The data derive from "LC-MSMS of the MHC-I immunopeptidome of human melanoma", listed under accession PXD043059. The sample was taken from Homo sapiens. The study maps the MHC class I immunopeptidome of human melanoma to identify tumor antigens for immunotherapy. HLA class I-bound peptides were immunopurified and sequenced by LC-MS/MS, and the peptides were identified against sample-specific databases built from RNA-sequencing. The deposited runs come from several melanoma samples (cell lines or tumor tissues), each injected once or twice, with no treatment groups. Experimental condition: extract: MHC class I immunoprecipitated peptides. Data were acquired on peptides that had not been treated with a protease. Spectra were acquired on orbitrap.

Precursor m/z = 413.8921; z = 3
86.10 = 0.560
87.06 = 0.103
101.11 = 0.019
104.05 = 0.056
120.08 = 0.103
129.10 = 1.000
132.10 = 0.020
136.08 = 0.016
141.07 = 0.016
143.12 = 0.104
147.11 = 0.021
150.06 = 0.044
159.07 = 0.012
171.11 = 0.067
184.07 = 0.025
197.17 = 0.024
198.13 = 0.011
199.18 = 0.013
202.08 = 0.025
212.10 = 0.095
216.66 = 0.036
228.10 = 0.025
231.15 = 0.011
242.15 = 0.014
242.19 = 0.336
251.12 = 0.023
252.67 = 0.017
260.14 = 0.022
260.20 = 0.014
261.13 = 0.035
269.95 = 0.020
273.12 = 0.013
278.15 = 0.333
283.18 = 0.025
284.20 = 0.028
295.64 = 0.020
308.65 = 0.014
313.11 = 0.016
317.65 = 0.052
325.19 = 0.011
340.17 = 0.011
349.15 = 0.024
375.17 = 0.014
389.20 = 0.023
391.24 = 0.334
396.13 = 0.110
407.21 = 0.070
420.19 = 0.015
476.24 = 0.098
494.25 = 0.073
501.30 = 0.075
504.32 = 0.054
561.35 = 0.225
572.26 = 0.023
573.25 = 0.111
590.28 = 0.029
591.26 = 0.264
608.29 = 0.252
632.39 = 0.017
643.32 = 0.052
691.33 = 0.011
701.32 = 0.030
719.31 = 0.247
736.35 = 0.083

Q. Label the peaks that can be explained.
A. {"86.10": "Imm-L/I", "87.06": "Imm-N", "101.11": "a1", "104.05": "Imm-M", "120.08": "Imm-F", "143.12": "int GI-CO", "150.06": "y1", "171.11": "int GI", "184.07": "int SN-H2O", "202.08": "int SN", "242.19": "int LK", "252.67": "y4²⁺", "260.14": "b2", "261.13": "y2-NH3", "273.12": "int SNA", "278.15": "y2", "284.20": "int GIL", "295.64": "b5-H2O²⁺", "340.17": "b6²⁺", "349.15": "int FSN", "389.20": "b3-H2O", "391.24": "y3", "407.21": "b3", "420.19": "int FSNA", "476.24": "b4-H2O", "494.25": "b4", "504.32": "y4", "561.35": "y5", "590.28": "b5-H2O", "591.26": "b5-NH3", "608.29": "b5", "632.39": "y6", "719.31": "b7-NH3", "736.35": "b7"}

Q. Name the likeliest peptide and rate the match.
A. {"KMFSNAGILKM": "99%"}

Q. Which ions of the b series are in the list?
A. b2, b3, b4, b5, b6 and b7.